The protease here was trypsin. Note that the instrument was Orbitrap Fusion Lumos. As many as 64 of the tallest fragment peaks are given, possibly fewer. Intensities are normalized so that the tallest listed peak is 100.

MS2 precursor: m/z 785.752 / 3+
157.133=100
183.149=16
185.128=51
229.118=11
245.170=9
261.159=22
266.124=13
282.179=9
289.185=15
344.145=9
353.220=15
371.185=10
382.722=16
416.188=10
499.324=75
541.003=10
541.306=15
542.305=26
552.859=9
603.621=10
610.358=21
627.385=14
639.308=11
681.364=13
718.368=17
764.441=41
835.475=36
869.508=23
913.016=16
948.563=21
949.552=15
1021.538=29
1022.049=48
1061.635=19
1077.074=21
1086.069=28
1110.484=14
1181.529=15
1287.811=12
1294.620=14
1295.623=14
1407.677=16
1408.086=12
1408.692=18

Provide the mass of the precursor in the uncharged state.
With 1.00728 as the proton mass, (m/z − 1.00728) × 3 = 2354.234 Da.

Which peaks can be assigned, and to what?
{"289.185": "y3 +AAK", "499.324": "y5 +PL", "627.385": "y6 +Q", "764.441": "y7 +H", "382.722": "y7++", "835.475": "y8 +A", "948.563": "y9 +L", "1061.635": "y10 +L", "1287.811": "y12 +II", "869.508": "y16++", "913.016": "y17++ +S", "1021.538": "y19++ +GC(cam)", "681.364": "y19+++", "1086.069": "y20++ +E", "185.128": "b2 +AL", "1181.529": "b11", "1294.620": "b12 +I", "1407.677": "b13 +L", "610.358": "y6-NH3", "1077.074": "y20-H2O++", "157.133": "a2", "266.124": "HQ internal", "282.179": "PLA internal", "353.220": "PLAA internal", "1022.049": "y19++ isotope", "1295.623": "b12 isotope", "1408.692": "b13 isotope"}

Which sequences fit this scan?
ALEGC(cam)SPDHTIILLAHQPLAAK
Confidence: 99%